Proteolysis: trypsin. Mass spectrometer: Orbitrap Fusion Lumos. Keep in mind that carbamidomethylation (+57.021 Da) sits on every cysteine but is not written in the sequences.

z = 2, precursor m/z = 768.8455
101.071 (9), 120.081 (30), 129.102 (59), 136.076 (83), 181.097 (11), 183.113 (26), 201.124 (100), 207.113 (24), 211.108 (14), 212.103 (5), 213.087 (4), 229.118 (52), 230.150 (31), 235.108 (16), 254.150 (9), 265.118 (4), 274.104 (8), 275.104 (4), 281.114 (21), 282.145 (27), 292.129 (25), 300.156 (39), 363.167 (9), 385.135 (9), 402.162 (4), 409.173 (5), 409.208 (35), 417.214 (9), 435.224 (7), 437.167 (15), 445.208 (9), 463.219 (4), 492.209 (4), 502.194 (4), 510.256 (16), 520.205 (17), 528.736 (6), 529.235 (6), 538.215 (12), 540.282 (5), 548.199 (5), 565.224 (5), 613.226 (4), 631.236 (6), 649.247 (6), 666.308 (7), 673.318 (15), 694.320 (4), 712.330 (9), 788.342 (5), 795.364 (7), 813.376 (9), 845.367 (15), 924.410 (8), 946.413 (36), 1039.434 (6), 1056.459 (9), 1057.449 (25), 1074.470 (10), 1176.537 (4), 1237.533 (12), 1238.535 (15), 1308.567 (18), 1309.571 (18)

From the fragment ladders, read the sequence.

Precursor record: m/z 768.8455 | charge 2+ | neutral mass 1535.676 Da.

y ions in order from the C-terminus, measured from water plus a proton (19.018):
y2 281.114: +262.096 = tentatively D + F, or M + M, order unknown
y3 409.208: +128.094 = K
y4 510.256: +101.048 = T
y5 673.318: +163.062 = Y
y6 788.342: +115.024 = D
y7 845.367: +57.025 = G
y8 946.413: +101.046 = T
y9 1074.470: +128.057 = Q
y10 1237.533: +163.063 = Y
y11 1308.567: +71.034 = A
What is left from the last y ion to MH+: 228.12 = tentatively D + L/I, or E + V, order unknown

b ladder from the N-terminus, baseline proton = 1.007:
b2 229.118: +228.111 = tentatively D + L/I, or E + V, or M + P, order unknown
b3 300.156: +71.038 = A
b4 463.219: +163.063 = Y

The steps fix [228.111]AYQTGDYTK[262.096], where a mass stands for residues that they leave open.

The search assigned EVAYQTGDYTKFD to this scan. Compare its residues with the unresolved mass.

The gap of 228.111 is EV, calculated 228.111.
The gap of 262.096 is FD, calculated 262.095.
Whole peptide: calculated 1535.678 Da, measured 1535.676.

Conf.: almost certain
Fragment assignments: 281.114 = y2 | 409.208 = y3 | 510.256 = y4 | 673.318 = y5 | 788.342 = y6 | 845.367 = y7 | 946.413 = y8 | 1074.470 = y9 | 1237.533 = y10 | 1308.567 = y11 | 229.118 = b2 | 300.156 = b3 | 463.219 = b4 | 1056.459 = y9-H2O | 1057.449 = y9-NH3 | 528.736 = y9-H2O++ | 211.108 = b2-H2O | 282.145 = b3-H2O | 445.208 = b4-H2O | 201.124 = a2 | 435.224 = a4 | 207.113 = int(AY-CO) | 230.150 = int(TK) | 235.108 = int(AY) | 265.118 = int(YT) | 274.104 = int(TGD) | 292.129 = int(YQ) | 363.167 = int(AYQ) | 402.162 = int(QTGD) | 437.167 = int(TGDY) | 540.282 = int(YTKF) | 101.071 = immonium Q | 120.081 = immonium F | 136.076 = immonium Y | 529.235 = y9-H2O++ isotope | 1238.535 = y10 isotope | 1309.571 = y11 isotope